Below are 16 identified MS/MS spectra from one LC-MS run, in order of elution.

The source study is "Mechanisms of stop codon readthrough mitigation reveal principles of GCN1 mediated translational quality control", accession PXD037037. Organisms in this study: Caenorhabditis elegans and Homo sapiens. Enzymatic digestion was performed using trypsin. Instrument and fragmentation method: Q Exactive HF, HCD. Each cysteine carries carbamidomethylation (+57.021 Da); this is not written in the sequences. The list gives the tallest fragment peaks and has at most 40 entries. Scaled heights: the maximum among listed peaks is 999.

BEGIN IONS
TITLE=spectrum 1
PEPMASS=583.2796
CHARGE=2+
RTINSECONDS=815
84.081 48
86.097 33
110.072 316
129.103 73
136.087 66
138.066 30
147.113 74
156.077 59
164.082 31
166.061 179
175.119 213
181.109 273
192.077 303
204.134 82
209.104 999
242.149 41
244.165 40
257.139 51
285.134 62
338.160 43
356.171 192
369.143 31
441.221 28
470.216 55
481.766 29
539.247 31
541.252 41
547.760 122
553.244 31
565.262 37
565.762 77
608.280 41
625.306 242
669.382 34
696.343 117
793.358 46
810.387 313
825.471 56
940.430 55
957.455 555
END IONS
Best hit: AHFNAPSHER, very strong, 99%
Calculated mass: 1164.5425 Da
Stretches of unproven order: P6-S7, H8-E9
Peaks accounted for:
110.072 imm. H
175.119 y1
181.109 a2
209.104 b2
257.139 internal HF-CO
285.134 internal HF
338.160 b3-H2O
356.171 b3
441.221 y3
470.216 b4
539.247 y9-NH3++
541.252 b5
547.760 y9++
608.280 y5-NH3
625.306 y5
696.343 y6
793.358 y7-NH3
810.387 y7
940.430 y8-NH3
957.455 y8

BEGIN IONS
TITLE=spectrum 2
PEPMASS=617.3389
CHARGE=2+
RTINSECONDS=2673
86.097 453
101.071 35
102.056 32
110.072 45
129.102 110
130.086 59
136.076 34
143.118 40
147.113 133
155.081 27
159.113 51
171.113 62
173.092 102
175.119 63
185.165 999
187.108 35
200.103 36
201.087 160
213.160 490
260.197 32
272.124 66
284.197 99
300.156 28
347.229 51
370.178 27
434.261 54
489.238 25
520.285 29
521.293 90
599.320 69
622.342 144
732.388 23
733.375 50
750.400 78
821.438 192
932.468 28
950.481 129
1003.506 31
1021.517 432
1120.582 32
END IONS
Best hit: LVAEAQTSSSLK, very strong, 99%
Calculated mass: 1232.6612 Da
Stretches of unproven order: none
Peaks accounted for:
86.097 imm. L/I
101.071 imm. Q
102.056 imm. E
129.102 y1-H2O
130.086 y1-NH3
143.118 internal VA-CO
147.113 y1
171.113 internal VA
173.092 internal AE-CO
185.165 a2
200.103 internal AQ
201.087 internal AE
213.160 b2
260.197 y2
272.124 internal AEA
284.197 b3
300.156 internal VAE
347.229 y3
434.261 y4
521.293 y5
622.342 y6
732.388 y7-H2O
733.375 y7-NH3
750.400 y7
821.438 y8
932.468 y9-H2O
950.481 y9
1003.506 y10-H2O
1021.517 y10
1120.582 y11

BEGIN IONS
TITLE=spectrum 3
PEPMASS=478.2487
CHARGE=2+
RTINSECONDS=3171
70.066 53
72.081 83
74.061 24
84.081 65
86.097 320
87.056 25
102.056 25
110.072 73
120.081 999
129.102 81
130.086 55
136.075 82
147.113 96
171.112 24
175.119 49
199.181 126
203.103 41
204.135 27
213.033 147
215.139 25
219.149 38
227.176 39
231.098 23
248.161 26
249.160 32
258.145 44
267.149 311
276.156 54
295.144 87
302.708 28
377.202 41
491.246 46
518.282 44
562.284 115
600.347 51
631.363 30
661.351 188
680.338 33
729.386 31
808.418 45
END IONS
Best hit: FFVANTEK, very strong, 99%
Calculated mass: 954.4811 Da
Stretches of unproven order: none
Peaks accounted for:
72.081 imm. V
74.061 imm. T
84.081 imm. K-NH3
87.056 imm. N
102.056 imm. E
120.081 imm. F
129.102 y1-H2O
130.086 y1-NH3
147.113 y1
171.112 internal VA
203.103 internal TE-CO
231.098 internal TE
258.145 y2-H2O
267.149 a2
276.156 y2
295.144 b2
377.202 y3
491.246 y4
562.284 y5
661.351 y6
680.338 b6
808.418 y7

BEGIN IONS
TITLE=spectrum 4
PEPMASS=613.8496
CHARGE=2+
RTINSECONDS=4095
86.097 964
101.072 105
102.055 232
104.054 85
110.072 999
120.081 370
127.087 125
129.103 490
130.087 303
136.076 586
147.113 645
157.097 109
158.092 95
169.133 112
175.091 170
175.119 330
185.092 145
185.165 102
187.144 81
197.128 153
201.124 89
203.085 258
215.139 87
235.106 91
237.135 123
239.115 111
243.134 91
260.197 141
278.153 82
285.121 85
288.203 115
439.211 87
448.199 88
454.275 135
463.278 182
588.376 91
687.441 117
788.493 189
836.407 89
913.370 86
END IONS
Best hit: AMVHTVGGTLLK, very strong, 99%
Calculated mass: 1225.6853 Da
Stretches of unproven order: A1-M2, G7-L10
Peaks accounted for:
86.097 imm. L/I
104.054 imm. M
110.072 imm. H
129.103 y1-H2O
130.087 y1-NH3
147.113 y1
157.097 internal VG
175.091 a2
187.144 internal TL-CO
197.128 internal TL-H2O
201.124 internal TV
203.085 b2
215.139 internal TL
237.135 internal VH
239.115 internal HT
260.197 y2
439.211 b4
454.275 y9-H2O++
463.278 y9++
588.376 y6
687.441 y7
788.493 y8
836.407 b9-H2O

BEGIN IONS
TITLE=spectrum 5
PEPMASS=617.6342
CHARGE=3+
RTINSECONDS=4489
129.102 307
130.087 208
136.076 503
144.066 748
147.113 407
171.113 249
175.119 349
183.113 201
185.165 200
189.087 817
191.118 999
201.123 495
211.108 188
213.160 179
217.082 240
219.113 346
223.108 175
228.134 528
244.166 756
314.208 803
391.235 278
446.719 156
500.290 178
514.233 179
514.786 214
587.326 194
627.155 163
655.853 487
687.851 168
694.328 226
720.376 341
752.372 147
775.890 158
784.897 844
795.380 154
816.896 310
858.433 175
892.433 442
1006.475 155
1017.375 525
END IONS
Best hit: AFEEHRQEFIELM[+15.9949]R, strong, 90%
Calculated mass: 1849.8781 Da
Stretches of unproven order: A1-F2, H5-E8, F9-M13
Peaks accounted for:
175.119 y1
191.118 a2
219.113 b2
514.233 b8++
655.853 y10-CH4SO++
687.851 y10++
720.376 y11-CH4SO++
752.372 y11++
784.897 y12-CH4SO++
816.896 y12++

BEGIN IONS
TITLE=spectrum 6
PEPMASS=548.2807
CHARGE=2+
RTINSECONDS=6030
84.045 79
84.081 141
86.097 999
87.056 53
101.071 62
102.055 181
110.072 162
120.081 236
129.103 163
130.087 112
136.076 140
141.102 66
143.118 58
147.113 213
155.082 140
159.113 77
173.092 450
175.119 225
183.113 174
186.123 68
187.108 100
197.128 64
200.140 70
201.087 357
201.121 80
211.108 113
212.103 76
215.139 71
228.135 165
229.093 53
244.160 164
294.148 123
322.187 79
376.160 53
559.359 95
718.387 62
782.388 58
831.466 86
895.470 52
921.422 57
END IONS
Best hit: AELNNFLM[+15.9949]K, very strong, 99%
Calculated mass: 1094.5430 Da
Stretches of unproven order: A1-E2, N4-L7
Peaks accounted for:
84.045 imm. E-H2O
84.081 imm. K-NH3
86.097 imm. L/I
87.056 imm. N
102.055 imm. E
120.081 imm. F
129.103 y1-H2O
130.087 y1-NH3
147.113 y1
173.092 a2
200.140 internal LN-CO
201.087 b2
228.135 internal LN
229.093 internal NN
294.148 y2
376.160 internal NNF
718.387 y6-CH4SO
782.388 y6
895.470 y7

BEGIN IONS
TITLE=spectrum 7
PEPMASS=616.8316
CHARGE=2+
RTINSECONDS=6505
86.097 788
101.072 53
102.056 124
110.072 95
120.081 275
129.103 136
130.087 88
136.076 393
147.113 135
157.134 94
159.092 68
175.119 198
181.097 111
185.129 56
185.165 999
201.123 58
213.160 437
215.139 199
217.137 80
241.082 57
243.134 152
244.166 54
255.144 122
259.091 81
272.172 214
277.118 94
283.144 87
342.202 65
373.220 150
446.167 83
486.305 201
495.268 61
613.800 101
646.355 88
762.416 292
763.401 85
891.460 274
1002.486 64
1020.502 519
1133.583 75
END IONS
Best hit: VLEEFELTPR, very strong, 99%
Calculated mass: 1231.6449 Da
Stretches of unproven order: F5-E6
Peaks accounted for:
86.097 imm. L/I
102.056 imm. E
120.081 imm. F
175.119 y1
185.165 a2
213.160 b2
215.139 internal LT
241.082 internal EE-H2O
243.134 internal LE
255.144 y2-NH3
259.091 internal EE
272.172 y2
277.118 internal EF
342.202 b3
373.220 y3
486.305 y4
762.416 y6
891.460 y7
1002.486 y8-H2O
1020.502 y8
1133.583 y9

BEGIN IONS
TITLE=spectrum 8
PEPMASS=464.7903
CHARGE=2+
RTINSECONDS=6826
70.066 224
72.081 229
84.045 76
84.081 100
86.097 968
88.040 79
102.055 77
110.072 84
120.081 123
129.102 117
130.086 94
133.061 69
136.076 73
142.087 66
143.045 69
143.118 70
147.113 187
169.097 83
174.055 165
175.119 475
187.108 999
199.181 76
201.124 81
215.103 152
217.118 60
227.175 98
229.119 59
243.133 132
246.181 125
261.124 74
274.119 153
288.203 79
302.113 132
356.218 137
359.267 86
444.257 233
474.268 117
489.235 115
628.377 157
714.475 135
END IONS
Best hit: DVELIIVK, strong, 95%
Calculated mass: 927.5641 Da
Stretches of unproven order: D1-V2, E3-I5
Peaks accounted for:
72.081 imm. V
84.045 imm. E-H2O
84.081 imm. K-NH3
86.097 imm. L/I
88.040 a1
102.055 imm. E
129.102 y1-H2O
130.086 y1-NH3
147.113 y1
187.108 a2
199.181 internal LI-CO
201.124 internal VE-CO
215.103 b2
227.175 internal LI
229.119 internal VE
243.133 internal EL
246.181 y2
356.218 internal ELI
359.267 y3
714.475 y6

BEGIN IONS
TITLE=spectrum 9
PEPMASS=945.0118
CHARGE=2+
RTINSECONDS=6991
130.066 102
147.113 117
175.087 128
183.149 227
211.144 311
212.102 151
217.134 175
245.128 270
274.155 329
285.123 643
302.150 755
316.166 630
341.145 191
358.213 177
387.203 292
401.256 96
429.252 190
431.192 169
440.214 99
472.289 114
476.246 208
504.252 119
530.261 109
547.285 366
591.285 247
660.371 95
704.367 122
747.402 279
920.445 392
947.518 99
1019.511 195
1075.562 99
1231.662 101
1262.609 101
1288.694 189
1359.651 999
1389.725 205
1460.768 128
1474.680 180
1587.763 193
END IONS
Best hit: LPFAATGGVQTVSIANNTK, very strong, 99%
Calculated mass: 1888.0054 Da
Stretches of unproven order: L1-P2, G8-V9, T11-V12, N16-T18
Peaks accounted for:
147.113 y1
183.149 a2
211.144 b2
316.166 internal PFA
358.213 b3
387.203 internal PFAA
401.256 a4
429.252 b4
476.246 y4
530.261 y5-NH3
547.285 y5
660.371 y6
747.402 y7
947.518 y9
1075.562 y10
1231.662 y12
1288.694 y13
1389.725 y14
1460.768 y15

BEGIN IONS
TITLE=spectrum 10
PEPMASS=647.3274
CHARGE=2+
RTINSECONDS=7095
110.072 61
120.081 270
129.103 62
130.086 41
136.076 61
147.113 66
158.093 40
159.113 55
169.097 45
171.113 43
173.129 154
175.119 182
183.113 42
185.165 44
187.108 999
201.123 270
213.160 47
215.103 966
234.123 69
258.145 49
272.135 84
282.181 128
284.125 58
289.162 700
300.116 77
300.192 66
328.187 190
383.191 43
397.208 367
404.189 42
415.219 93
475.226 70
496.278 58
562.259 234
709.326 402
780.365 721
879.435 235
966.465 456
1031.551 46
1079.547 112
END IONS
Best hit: DVLSVAFSADNR, very strong, 99%
Calculated mass: 1292.6361 Da
Stretches of unproven order: D1-V2
Peaks accounted for:
120.081 imm. F
158.093 y1-NH3
171.113 internal VA
173.129 internal LS-CO
175.119 y1
183.113 internal LS-H2O
185.165 internal VL-CO
187.108 a2
201.123 internal LS
213.160 internal VL
215.103 b2
258.145 internal SVA
272.135 y2-NH3
289.162 y2
300.192 a3
328.187 b3
397.208 b4-H2O
404.189 y3
415.219 b4
475.226 y4
496.278 b5-H2O
562.259 y5
709.326 y6
780.365 y7
879.435 y8
966.465 y9
1079.547 y10

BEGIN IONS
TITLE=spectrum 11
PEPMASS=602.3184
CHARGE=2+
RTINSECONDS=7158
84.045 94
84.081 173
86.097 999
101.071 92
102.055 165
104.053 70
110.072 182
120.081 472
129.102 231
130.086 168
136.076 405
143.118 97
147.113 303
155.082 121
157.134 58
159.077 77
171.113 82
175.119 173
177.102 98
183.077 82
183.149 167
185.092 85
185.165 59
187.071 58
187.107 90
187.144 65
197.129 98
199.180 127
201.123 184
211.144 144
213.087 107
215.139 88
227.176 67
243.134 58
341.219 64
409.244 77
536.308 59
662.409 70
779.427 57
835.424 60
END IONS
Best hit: [-17.0265]-QAELEQIYVK, strong, 90%
Calculated mass: 1202.6183 Da
Stretches of unproven order: Q1-A2, E3-L4, E5-I7, Y8-V9
Peaks accounted for:
84.045 a1
84.081 imm. K-NH3
86.097 imm. L/I
101.071 imm. Q
102.055 imm. E
129.102 y1-H2O
130.086 y1-NH3
136.076 imm. Y
147.113 y1
155.082 a2
183.077 b2
409.244 y3
779.427 y6

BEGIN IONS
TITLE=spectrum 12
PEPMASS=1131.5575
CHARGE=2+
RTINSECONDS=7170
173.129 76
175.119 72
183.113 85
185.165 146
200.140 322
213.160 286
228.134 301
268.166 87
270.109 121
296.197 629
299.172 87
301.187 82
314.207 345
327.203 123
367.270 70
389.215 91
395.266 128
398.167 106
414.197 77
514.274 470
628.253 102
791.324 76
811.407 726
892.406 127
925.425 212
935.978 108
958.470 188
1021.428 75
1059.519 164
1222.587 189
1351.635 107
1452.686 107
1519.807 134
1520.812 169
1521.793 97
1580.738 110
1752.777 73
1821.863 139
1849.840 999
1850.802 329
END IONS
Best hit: VLTVPGDQTEYTFPAEPNQR, very strong, 99%
Calculated mass: 2261.0964 Da
Stretches of unproven order: V1-L2, G6-D7, P14-E16, P17-Q19
Peaks accounted for:
175.119 y1
185.165 a2
213.160 b2
270.109 internal PGD
296.197 b3-H2O
314.207 b3
395.266 b4-H2O
398.167 internal PGDQ
514.274 y4
811.407 y7
925.425 y16++
958.470 y8
1059.519 y9
1222.587 y10
1351.635 y11
1452.686 y12
1580.738 y13
1752.777 y15
1849.840 y16

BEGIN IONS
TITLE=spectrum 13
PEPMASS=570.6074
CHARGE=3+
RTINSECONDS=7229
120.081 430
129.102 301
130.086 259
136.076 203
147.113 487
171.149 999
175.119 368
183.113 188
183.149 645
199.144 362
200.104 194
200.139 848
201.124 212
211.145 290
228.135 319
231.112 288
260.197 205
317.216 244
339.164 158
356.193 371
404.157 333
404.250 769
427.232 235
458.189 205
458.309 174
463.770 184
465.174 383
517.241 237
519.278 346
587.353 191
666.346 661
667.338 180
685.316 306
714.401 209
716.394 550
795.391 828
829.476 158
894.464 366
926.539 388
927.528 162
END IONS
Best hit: NIQAEEMVEFDSGIK, very strong, 99%
Calculated mass: 1708.7978 Da
Stretches of unproven order: N1-I2
Peaks accounted for:
120.081 imm. F
129.102 y1-H2O
130.086 y1-NH3
147.113 y1
200.104 internal QA
200.139 a2
228.135 b2
260.197 y2
317.216 y3
339.164 b3-NH3
356.193 b3
404.250 y4
427.232 b4
458.189 internal QAEE
519.278 y5
666.346 y6
685.316 b6
795.391 y7
894.464 y8

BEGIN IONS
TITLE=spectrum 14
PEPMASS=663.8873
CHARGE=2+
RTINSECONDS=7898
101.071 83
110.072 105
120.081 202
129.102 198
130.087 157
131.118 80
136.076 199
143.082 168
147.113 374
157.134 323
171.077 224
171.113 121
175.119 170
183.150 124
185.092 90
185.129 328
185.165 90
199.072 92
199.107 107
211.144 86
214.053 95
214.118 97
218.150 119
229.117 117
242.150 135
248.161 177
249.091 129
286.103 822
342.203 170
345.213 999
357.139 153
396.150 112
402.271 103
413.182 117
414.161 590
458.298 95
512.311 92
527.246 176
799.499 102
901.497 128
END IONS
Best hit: ALLQEQLEALAK, strong, 90%
Calculated mass: 1325.7555 Da
Stretches of unproven order: A1-L2, L3-Q4, E5-E8, A9-L10
Peaks accounted for:
101.071 imm. Q
129.102 y1-H2O
130.087 y1-NH3
147.113 y1
157.134 a2
185.129 b2
218.150 y2
402.271 y4
901.497 y8

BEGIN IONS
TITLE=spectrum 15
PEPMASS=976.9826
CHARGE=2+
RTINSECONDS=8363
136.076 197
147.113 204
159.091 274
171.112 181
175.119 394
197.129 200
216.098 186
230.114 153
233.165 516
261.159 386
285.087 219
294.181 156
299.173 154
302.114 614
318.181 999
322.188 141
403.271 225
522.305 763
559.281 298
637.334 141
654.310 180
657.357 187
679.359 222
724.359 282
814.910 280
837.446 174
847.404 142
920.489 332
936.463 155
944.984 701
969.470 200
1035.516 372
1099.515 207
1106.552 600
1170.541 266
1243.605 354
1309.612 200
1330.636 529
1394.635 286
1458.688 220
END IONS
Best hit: FLGLQSHADM[+15.9949]ISDSLFR, very strong, 99%
Calculated mass: 1951.9462 Da
Stretches of unproven order: F1-L2, L4-Q5, S14-L15
Peaks accounted for:
171.112 internal LG
175.119 y1
216.098 internal QS
233.165 a2
261.159 b2
299.173 internal GLQ
318.181 b3
322.188 y2
522.305 y4
637.334 y5
654.310 y11++
724.359 y6
837.446 y7
920.489 y8-CH4SO
944.984 precursor-CH4SO++
969.470 b9
1035.516 y9-CH4SO
1099.515 y9
1106.552 y10-CH4SO
1170.541 y10
1243.605 y11-CH4SO
1330.636 y12-CH4SO
1394.635 y12

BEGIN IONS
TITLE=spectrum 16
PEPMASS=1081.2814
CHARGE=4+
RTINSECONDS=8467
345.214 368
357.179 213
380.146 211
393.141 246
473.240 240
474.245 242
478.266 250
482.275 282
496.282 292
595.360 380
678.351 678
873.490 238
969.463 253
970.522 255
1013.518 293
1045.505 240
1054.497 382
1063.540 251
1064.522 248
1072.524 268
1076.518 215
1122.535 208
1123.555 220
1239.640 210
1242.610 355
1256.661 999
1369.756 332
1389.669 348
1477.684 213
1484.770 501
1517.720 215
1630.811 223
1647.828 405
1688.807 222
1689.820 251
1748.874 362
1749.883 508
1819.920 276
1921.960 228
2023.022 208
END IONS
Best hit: EIIGTYAQTEMGHGTNLQNLETTATYDIGTQEFVLHTPK, strong, 90%
Calculated mass: 4321.0849 Da
Stretches of unproven order: E1-T23, G29-Q31, E32-V34, T37-K39
Peaks accounted for:
345.214 y3
357.179 internal NLE
380.146 internal TYD
482.275 y4
496.282 b5-H2O
595.360 y5
970.522 y8
1123.555 y20-H2O++
1239.640 y11-NH3
1256.661 y11
1369.756 y12
1484.770 y13
1630.811 y14-NH3
1647.828 y14
1748.874 y15
1749.883 y15 isotope
1819.920 y16